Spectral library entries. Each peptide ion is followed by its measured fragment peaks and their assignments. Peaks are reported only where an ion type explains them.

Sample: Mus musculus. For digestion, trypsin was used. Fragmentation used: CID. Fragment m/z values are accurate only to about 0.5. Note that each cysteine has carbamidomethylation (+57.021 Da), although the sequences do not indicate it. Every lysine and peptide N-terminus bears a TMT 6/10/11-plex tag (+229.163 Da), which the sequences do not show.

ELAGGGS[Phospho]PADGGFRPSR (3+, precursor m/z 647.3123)
331.17 5 a1
341.12 9 y3-H2O
359.13 23 y3 or b1
388.73 100 y7^2
440.80 5 b8-H3PO4^2
472.17 9 b2
530.28 61 y10^2
533.65 5 b10-H3PO4^2
543.20 9 b3
593.27 6 y12-H3PO4^2
600.25 9 b4
601.25 4 b4 M+1
650.30 6 y14-H3PO4^2
685.71 9 y15-H3PO4^2
742.34 25 b14-H3PO4^2 or y16-H3PO4^2
1066.26 28 b10-H3PO4
1067.32 8 b10-H3PO4 M+1
1164.40 6 b10
Confidence in the match: confident

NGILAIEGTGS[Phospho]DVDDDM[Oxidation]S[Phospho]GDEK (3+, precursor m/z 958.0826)
376.11 32 y1
505.17 37 y2
627.27 19 b4
698.23 27 b5
719.98 23 b13-H3PO4^2
746.43 14 y5-H3PO4
775.64 21 y11^2
810.19 18 y12-H3PO4^2
811.35 48 b6
812.35 25 b6 M+1
938.73 22 y14^2
940.42 100 b7
997.41 17 b8
1098.30 18 b18^2
1123.45 26 y18^2
Confidence in the match: probable
Not ruled out: NGILAIEGT[Phospho]GSDVDDDM[Oxidation]S[Phospho]GDEK - unlikely

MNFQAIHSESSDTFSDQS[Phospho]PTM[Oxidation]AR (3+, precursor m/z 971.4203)
536.38 35 b7^2
591.18 47 y5
688.03 26 b10^2
731.40 39 b11^2
788.82 92 b12^2
813.21 17 y14^2
821.27 76 b5
822.35 19 b5 M+1
839.45 52 b13^2
912.91 72 b14^2
917.47 100 b6-NH3
1013.66 68 b16^2
1033.27 17 y19-H3PO4^2
1088.26 26 y9
1161.42 21 b18^2 or b19-H3PO4^2
1320.76 20 b22-H3PO4^2
Confidence in the match: confident

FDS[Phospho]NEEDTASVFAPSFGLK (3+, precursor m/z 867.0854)
376.23 36 y1
439.20 19 y6^2
489.42 13 y2
546.33 21 y3
660.15 12 b9^2
693.32 8 y4
694.21 43 b10-H2O^2
703.27 19 b10^2
743.68 77 b11-H2O^2
804.35 12 b5-H3PO4
849.48 100 y14^2
852.75 31 b13-H2O^2
877.34 71 y6
1027.55 13 b16^2
1056.32 12 b17^2
1095.54 37 y8
1096.58 27 y8 M+1
1722.58 11 b13
Confidence in the match: probable
Not ruled out: FDSNEEDT[Phospho]ASVFAPSFGLK - unlikely